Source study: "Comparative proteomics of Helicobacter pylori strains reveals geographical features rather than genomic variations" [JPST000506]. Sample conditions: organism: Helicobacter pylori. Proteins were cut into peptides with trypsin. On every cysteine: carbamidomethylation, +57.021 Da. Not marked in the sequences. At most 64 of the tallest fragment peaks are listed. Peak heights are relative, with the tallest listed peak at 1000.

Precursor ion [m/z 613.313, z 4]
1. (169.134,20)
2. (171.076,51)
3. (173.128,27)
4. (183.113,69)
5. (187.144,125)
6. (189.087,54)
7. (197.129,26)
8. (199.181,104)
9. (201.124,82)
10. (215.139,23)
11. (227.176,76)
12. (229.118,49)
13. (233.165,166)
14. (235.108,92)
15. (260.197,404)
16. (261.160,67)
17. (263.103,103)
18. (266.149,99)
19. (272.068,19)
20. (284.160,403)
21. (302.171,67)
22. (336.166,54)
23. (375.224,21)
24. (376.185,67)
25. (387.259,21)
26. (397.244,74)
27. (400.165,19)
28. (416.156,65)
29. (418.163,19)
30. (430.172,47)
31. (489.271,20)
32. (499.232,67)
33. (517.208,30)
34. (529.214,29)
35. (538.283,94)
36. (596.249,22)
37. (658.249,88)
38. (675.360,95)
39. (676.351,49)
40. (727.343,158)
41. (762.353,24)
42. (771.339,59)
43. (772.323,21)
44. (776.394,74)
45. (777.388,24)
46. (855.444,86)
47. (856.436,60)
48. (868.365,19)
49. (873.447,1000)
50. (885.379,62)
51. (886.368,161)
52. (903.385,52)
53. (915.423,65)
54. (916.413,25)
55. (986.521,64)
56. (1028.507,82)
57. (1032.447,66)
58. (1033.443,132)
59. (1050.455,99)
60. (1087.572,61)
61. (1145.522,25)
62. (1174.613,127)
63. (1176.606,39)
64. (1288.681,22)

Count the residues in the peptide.
20 residues in total.

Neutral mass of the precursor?
2449.223 Da, the result of (m/z minus 1.00728) times 4.

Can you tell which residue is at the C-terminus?
Lysine (K)

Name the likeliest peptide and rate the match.
QCKEELDFIISTIPTHYDLK
Match confidence: firm
Close rivals: -

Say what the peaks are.
260.197: y2
375.224: y3
538.283: y4
776.394: y6
873.447: y7
986.521: y8
1087.572: y9
1174.613: y10
903.385: b7
1050.455: b8
855.444: y7-H2O
272.068: b2-NH3
400.165: b3-NH3
529.214: b4-NH3
658.249: b5-NH3
771.339: b6-NH3
885.379: b7-H2O
886.368: b7-NH3
1032.447: b8-H2O
1145.522: b9-H2O
171.076: int(ST-H2O)
173.128: int(IS-CO)
183.113: int(IS-H2O)
187.144: int(TI-CO)
189.087: int(ST)
197.129: int(TI-H2O)
199.181: int(II-CO)
201.124: int(IS)
215.139: int(TI)
227.176: int(II)
229.118: int(LD)
233.165: int(FI-CO)
235.108: int(DF-CO)
261.160: int(FI)
263.103: int(DF)
284.160: int(IST-H2O)
302.171: int(IST)
336.166: int(PTH)
376.185: int(LDF)
416.156: int(HYD)
489.271: int(LDFI)
499.232: int(PTHY)
727.343: int(PTHYDL)